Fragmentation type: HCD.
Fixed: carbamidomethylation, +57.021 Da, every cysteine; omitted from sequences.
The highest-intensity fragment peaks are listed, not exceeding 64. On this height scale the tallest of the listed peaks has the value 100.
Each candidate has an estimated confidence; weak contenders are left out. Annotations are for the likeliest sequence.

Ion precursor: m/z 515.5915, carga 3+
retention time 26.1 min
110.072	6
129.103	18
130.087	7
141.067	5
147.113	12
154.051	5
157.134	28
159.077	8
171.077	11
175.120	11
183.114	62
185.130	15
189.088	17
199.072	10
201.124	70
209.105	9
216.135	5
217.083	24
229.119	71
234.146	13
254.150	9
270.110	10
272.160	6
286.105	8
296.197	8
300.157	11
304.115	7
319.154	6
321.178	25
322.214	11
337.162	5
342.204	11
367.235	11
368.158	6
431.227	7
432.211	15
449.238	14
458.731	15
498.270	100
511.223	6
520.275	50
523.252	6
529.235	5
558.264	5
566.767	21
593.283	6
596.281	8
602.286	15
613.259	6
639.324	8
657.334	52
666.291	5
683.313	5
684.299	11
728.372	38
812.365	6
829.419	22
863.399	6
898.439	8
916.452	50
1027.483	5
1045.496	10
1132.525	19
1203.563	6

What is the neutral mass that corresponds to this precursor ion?
With 1.00728 as the proton mass, (m/z − 1.00728) × 3 = 1543.753 Da.

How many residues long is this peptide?
15 amino acid residues.

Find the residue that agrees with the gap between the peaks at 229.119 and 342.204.
The interval measures 113.085 and matches leucine or isoleucine (L/I), residue mass 113.084.

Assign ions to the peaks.
147.113	y1
234.146	y2
321.178	y3
449.238	y4
520.275	y5
657.334	y6
728.372	y7
829.419	y8
916.452	y9
458.731	y9^2+
1045.496	y10
523.252	y10^2+
1132.525	y11
566.767	y11^2+
1203.563	y12
602.286	y12^2+
229.119	b2
342.204	b3
129.103	y1-18
130.087	y1-17
216.135	y2-18
431.227	y4-18
432.211	y4-17
639.324	y6-18
898.439	y9-18
1027.483	y10-18
593.283	y12-18^2+
201.124	a2
141.067	internal-AS-18
157.134	internal-LA-28
159.077	internal-AS
171.077	internal-ST-18
185.130	internal-LA
189.088	internal-ST
199.072	internal-SE-18
209.105	internal-AH
217.083	internal-SE
254.150	internal-LAS-18
272.160	internal-LAS
286.105	internal-SES-18
300.157	internal-DLA
304.115	internal-SES
337.162	internal-HAQ
110.072	imm H

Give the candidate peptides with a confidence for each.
{"LDLASESTAHAQSSK": "99%"}

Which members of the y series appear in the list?
y1, y2, y3, y4, y5, y6, y7, y8, y9, y10, y11 and y12.

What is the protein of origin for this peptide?
Scaffold attachment factor B1 (SAFB, Q15424), residues 271 to 285; number of other genes with the same peptide: 1.